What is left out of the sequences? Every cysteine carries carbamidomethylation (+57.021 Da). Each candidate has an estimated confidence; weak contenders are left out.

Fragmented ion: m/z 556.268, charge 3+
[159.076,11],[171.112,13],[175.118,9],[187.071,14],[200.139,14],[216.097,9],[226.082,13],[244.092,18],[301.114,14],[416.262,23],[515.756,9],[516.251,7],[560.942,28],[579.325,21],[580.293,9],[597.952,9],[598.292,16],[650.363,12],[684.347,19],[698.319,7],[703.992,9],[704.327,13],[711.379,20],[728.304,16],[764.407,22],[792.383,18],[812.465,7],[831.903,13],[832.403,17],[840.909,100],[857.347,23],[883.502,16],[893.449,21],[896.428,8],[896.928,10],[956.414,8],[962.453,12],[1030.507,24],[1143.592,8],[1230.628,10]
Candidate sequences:
1. RGEGPTLVECETYR [0.90]
Elemental formula: C69H111N21O25S; Share of listed intensity explained: 14%; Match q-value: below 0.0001
Peak annotations:
m/z 175.118: y1
m/z 728.304: y5
m/z 857.347: y6
m/z 956.414: y7
m/z 598.292: b6
m/z 711.379: b7
Likely co-fragmented peptide: IGENEPSEHSIHENAYGLAR [z=4] - b2 171.112, y4 416.262, y5 579.325, y6 650.363, y7 764.407, y8 893.449, y9 1030.507, y10 1143.592, y11 1230.628

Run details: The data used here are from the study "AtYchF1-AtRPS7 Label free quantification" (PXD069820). This sample is of Arabidopsis thaliana origin. Sample conditions: material: whole seedlings; time: 11 days old. enzyme=trypsin. Instrument: Orbitrap Fusion Lumos, HCD.